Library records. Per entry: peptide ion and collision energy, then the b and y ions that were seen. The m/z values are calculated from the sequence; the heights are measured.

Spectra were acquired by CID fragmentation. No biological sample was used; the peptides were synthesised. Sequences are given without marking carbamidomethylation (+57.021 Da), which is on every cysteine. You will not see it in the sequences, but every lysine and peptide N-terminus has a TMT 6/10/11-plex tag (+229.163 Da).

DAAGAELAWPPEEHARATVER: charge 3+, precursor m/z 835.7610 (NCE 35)
304.1616  0.01 y2; 345.1971  0.32 b1; 401.7301  0.01 y7^2+; 403.2299  0.02 y3; 416.2343  0.11 b2; 470.2596  0.26 y8^2+;
487.2714  0.15 b3; 504.2776  0.06 y4; 534.7809  0.23 y9^2+; 544.2928  0.19 b4; 575.3148  0.12 y5; 599.3022  0.01 y10^2+;
615.3300  0.21 b5; 647.8286  0.08 y11^2+; 696.3549  0.85 y12^2+; 731.4158  0.05 y6; 744.3726  0.79 b6; 789.3946  0.38 y13^2+;
802.4530  0.25 y7; 824.9131  0.11 y14^2+; 857.4566  0.38 b7; 881.4552  0.65 y15^2+; 887.9335  0.05 b15^2+; 928.4937  1.00 b8;
939.5119  0.08 y8; 945.9765  0.10 y16^2+; 965.9841  0.08 b16^2+; 981.4951  0.08 y17^2+; 1001.5026  0.08 b17^2+; 1010.0058  0.42 y18^2+;
1045.5243  0.25 y19^2+; 1052.0265  0.08 b18^2+; 1068.5544  0.05 y9; 1081.0428  0.86 y20^2+; 1101.5607  0.07 b19^2+; 1114.5730  0.39 b9;
1166.0820  0.45 b20^2+; 1197.5970  0.02 y10; 1211.6259  0.01 b10; 1294.6498  0.05 y11; 1391.7026  0.08 y12; 1437.7212  0.02 b12

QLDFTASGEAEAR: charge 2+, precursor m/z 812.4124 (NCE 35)
246.1561  0.34 y2; 316.6536  0.02 y6^2+; 358.2288  0.05 b1; 360.1696  0.04 y7^2+; 375.1987  0.04 y3; 446.2358  0.45 y4;
471.3128  0.02 b2; 519.7462  0.02 y10^2+; 586.3398  0.66 b3; 632.2998  0.19 y6; 633.8017  0.04 y12^2+; 719.3318  0.33 y7;
733.4082  0.45 b4; 790.3690  1.00 y8; 834.4559  0.30 b5; 891.4166  0.52 y9; 905.4930  0.44 b6; 992.5250  0.30 b7;
1038.4851  0.56 y10; 1049.5465  0.09 b8; 1153.5120  0.20 y11; 1178.5891  0.58 b9; 1249.6262  0.20 b10; 1266.5961  0.37 y12;
1378.6688  0.80 b11; 1449.7059  0.22 b12

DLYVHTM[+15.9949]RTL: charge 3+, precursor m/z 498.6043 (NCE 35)
345.1971  0.17 b1; 387.7000  0.10 y6^2+; 389.2507  0.03 y3; 429.2396  0.50 b5^2+; 458.2812  0.20 b2; 479.7634  0.13 b6^2+;
536.2861  0.13 y4; 575.3079  0.10 y9^2+; 621.3445  0.60 b3; 637.3338  0.57 y5; 720.4130  1.00 b4; 774.3927  0.17 y6

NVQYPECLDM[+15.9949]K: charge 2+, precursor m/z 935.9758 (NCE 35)
344.2131  0.22 b1; 376.2757  0.33 y1; 443.2816  0.22 b2; 523.3112  0.33 y2; 571.3401  0.67 b3; 734.4034  1.00 b4;
911.4528  0.11 y5; 960.4988  0.11 b6; 1137.5481  0.67 y7; 1300.6115  0.22 y8; 1348.6405  0.89 b9; 1495.6759  0.11 b10

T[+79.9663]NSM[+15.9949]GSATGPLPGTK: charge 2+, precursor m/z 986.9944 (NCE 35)
376.2757  0.40 y1; 411.1842  0.09 b1; 477.3234  0.12 y2; 500.3055  0.05 y8^2+; 525.2272  0.03 b2; 534.3448  0.05 y3;
535.8240  0.02 y9^2+; 579.3400  0.02 y10^2+; 607.8508  0.02 y11^2+; 612.2592  0.05 b3; 631.3976  1.00 y4; 681.3685  0.10 y12^2+;
724.8845  0.04 y13^2+; 744.4817  0.08 y5; 759.2946  0.06 b4; 781.9059  0.08 y14^2+; 816.3160  0.07 b5; 841.5345  0.28 y6;
898.5559  0.55 y7; 903.3481  0.20 b6; 974.3852  0.10 b7; 999.6036  0.18 y8; 1070.6407  0.10 y9; 1075.4329  0.06 b8;
1132.4543  0.09 b9; 1157.6727  0.08 y10; 1214.6942  0.12 y11; 1229.5071  0.05 b10; 1342.5912  0.26 b11; 1361.7296  0.11 y12;
1439.6439  0.01 b12; 1448.7616  0.06 y13; 1496.6654  0.01 b13; 1562.8046  0.17 y14; 1597.7130  0.10 b14

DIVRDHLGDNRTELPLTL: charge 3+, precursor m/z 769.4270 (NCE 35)
233.1496  0.02 y2; 345.1971  0.12 b1; 346.2336  0.02 y3; 357.2290  0.05 b4^2+; 414.7425  0.46 b5^2+; 443.2864  0.05 y4;
458.2812  0.09 b2; 483.2719  0.05 b6^2+; 528.8060  0.04 y9^2+; 539.8140  0.05 b7^2+; 556.3705  0.07 y5; 557.3496  0.11 b3;
568.3247  0.07 b8^2+; 586.3195  0.05 y10^2+; 614.8303  0.07 y11^2+; 625.8382  1.00 b9^2+; 671.3723  0.14 y12^2+; 682.8596  0.29 b10^2+;
685.4131  0.05 y6; 713.4507  0.27 b4; 739.9017  0.14 y13^2+; 760.9102  0.07 b11^2+; 786.4608  0.04 y7; 797.4152  0.05 y14^2+;
811.4340  0.12 b12^2+; 828.4777  0.16 b5; 875.4658  0.07 y15^2+; 875.9553  0.30 b13^2+; 924.9999  0.21 y16^2+; 932.4974  0.16 b14^2+;
942.5618  0.05 y8; 965.5366  0.07 b6; 981.0237  0.18 b15^2+; 981.5420  0.38 y17^2+; 1037.5658  0.30 b16^2+; 1056.6047  0.62 y9;
1078.6206  0.05 b7; 1088.0896  0.09 b17^2+; 1228.6532  0.05 y11; 1250.6691  0.07 b9; 1341.7373  0.02 y12; 1478.7961  0.14 y13

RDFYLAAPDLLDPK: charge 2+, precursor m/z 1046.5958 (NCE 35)
376.2757  0.05 y1; 386.2713  0.01 b1; 473.3285  0.66 y2; 501.2982  0.02 b2; 588.3555  0.01 y3; 639.8376  0.02 b9^2+;
810.4352  0.15 b12^2+; 814.5236  0.08 y5; 924.5141  0.02 b5; 929.5505  0.01 y6; 995.5512  0.09 b6; 1026.6033  0.05 y7;
1066.5883  0.05 b7; 1097.6404  0.02 y8; 1278.6680  0.13 b9; 1504.8362  0.02 b11; 1591.8933  0.03 y12; 1619.8630  1.00 b12;
1716.9159  0.01 b13

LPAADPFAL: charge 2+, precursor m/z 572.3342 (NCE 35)
203.1390  0.09 y2; 343.2543  0.55 b1; 447.2602  0.73 y4; 562.2871  0.18 y5; 582.3813  0.27 b4; 697.4082  1.00 b5;
801.4141  0.55 y8; 941.5294  0.36 b7; 1012.5665  0.09 b8

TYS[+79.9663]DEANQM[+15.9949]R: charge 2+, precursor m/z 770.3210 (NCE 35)
322.1544  0.07 y2; 331.2179  0.21 b1; 450.2129  0.15 y3; 494.2812  0.24 b2; 523.6841  0.07 y8^2+; 564.2559  0.42 y4;
605.2158  0.01 y9^2+; 635.2930  0.69 y5; 661.2796  0.05 b3; 764.3356  0.05 y6; 776.3065  0.33 b4; 879.3625  1.00 y7;
905.3491  0.51 b5; 976.3862  0.28 b6; 1046.3608  0.12 y8; 1090.4292  0.18 b7; 1209.4242  0.04 y9; 1218.4877  0.13 b8;
1365.5231  0.06 b9